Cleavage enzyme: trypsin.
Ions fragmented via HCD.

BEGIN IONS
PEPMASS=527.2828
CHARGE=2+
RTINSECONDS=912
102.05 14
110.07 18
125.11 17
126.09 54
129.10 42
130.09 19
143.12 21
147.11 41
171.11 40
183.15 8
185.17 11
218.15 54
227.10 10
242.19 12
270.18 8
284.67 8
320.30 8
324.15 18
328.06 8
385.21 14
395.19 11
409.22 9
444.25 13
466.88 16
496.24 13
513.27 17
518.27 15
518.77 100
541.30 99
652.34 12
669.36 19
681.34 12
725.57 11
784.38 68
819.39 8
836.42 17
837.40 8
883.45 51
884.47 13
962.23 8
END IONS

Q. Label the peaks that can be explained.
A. [(102.05, "imm E"), (129.10, "y1-H2O"), (130.09, "y1-NH3"), (143.12, "a1"), (147.11, "y1"), (171.11, "b1"), (218.15, "y2"), (227.10, "int(PE)"), (242.19, "a2"), (270.18, "b2"), (324.15, "int(PPE)"), (385.21, "b3"), (395.19, "int(PPEA)"), (444.25, "y4"), (496.24, "b4-NH3"), (513.27, "b4"), (518.27, "p-H2O²⁺"), (518.77, "p-NH3²⁺"), (541.30, "y5"), (652.34, "y6-NH3"), (669.36, "y6"), (784.38, "y7"), (819.39, "b7-NH3"), (836.42, "b7"), (883.45, "y8")]

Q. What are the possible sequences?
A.
1. (+42.01)-KVDQPPEAK | 99%

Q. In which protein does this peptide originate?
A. Heat shock protein 105 kDa (HSPH1, Q92598), residues 577 to 585.

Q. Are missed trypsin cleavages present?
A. The sequence shows 1: after K1.

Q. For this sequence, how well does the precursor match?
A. Referenced to the computed m/z of 527.2824, the error is +0.8 ppm.

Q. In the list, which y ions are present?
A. y1, y2, y4, y5, y6, y7 and y8.